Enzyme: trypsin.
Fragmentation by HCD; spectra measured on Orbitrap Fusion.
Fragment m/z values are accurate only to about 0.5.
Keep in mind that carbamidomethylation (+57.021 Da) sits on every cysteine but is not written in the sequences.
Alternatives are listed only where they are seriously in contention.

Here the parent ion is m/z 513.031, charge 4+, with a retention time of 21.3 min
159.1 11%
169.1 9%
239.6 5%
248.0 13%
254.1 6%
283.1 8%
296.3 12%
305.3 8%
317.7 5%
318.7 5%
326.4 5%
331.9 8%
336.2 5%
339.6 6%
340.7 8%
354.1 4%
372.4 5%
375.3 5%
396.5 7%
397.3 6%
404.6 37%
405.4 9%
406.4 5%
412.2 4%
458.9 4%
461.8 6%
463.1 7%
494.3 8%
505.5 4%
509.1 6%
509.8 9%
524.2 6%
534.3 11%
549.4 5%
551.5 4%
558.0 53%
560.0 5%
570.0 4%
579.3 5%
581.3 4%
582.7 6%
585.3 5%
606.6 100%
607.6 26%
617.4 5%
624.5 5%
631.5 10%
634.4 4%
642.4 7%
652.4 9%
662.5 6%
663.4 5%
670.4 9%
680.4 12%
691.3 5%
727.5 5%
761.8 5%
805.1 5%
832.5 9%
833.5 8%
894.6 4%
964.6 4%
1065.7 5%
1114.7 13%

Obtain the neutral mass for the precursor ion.
The neutral mass is 2048.095 Da, from (m/z − 1.00728) × 4.

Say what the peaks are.
248.0 = y2 +TK, 534.3 = y5 +ASQ, 832.5 = y9, 1114.7 = y12 +PGK, 558.0 = y12^2+, 606.6 = y13^2+ +P, 404.6 = y13^3+, 805.1 = y18^2+, 159.1 = b2 +GT, 670.4 = b8, 652.4 = b8-H2O

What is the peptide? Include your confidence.
GTPGKGATPAPPGKAGAVASQTK
Chance of being right: 99%
Not ruled out: none found

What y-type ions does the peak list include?
y2, y5, y9, y12, y13 and y18.